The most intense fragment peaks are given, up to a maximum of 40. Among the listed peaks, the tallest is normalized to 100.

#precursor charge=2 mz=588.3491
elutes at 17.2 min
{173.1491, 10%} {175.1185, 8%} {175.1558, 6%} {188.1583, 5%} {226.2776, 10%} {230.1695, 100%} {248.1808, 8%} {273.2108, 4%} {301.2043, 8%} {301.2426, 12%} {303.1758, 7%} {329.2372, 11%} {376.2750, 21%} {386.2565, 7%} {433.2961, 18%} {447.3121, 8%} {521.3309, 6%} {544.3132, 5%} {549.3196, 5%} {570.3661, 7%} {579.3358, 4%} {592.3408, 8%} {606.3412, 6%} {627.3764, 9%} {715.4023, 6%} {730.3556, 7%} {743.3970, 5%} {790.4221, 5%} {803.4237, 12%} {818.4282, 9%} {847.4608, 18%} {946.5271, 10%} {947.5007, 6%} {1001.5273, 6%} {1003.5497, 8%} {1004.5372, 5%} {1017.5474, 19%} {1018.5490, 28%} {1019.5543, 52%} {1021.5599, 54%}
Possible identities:
1. (+229.16)-VGMPDAK(+229.16)	0.85
2. another sequence or form	0.15
Modified residues: a TMT 6/10/11-plex tag on the N-terminus and a TMT 6/10/11-plex tag on K7
Molecular formula: C46[13C]8H92N10[15N]2O14S
Backbone bonds with an ion: 4 of 6
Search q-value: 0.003
Source protein: Chromodomain-helicase-DNA-binding protein 7 (CHD7, Q9P2D1)
Measured neutral mass: 1174.684 Da
Order not fixed by the main ion series: M3-D5
Identified fragments: y_1 376.2750, y_2 447.3121, y_5 790.4221, y_6 847.4608, b_1 329.2372, b_2 386.2565, a_1 301.2426, prec-H2O++ 579.3358, cleaved tag 230.1695

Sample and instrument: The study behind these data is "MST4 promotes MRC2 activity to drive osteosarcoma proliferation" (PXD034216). The analysed material came from Homo sapiens. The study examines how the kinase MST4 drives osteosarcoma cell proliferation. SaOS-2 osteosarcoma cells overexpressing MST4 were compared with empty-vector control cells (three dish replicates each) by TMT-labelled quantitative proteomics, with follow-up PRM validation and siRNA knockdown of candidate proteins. Sample conditions: strain: SaOS-2; material: osteosarcoma cells; tmt mix: MST4 overexpression and empty vector control, three replicates each. Enzyme: trypsin. Acquisition: HCD on Orbitrap Fusion.